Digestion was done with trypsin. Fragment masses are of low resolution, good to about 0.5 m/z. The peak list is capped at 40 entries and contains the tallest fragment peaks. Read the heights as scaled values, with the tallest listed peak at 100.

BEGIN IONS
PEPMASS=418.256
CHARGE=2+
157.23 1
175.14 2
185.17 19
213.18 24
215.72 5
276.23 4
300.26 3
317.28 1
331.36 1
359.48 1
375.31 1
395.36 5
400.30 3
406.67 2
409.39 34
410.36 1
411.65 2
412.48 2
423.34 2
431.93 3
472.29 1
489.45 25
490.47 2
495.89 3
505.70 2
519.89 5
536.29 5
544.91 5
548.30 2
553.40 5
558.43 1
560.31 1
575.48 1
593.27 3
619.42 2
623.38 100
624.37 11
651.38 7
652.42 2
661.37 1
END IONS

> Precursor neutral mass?
834.497 Da; that is (m/z − 1.00728) times 2.

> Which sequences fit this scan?
  VISIFTR, probability 0.99

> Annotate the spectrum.
| m/z | ion |
|---|---|
| 185.17 | a2 |
| 213.18 | b2 |
| 276.23 | y2 |
| 300.26 | b3 |
| 395.36 | b4-H2O |
| 409.39 | p-H2O(2+) |
| 423.34 | y3 |
| 536.29 | y4 |
| 623.38 | y5 |
| 624.37 | y5 iso1 |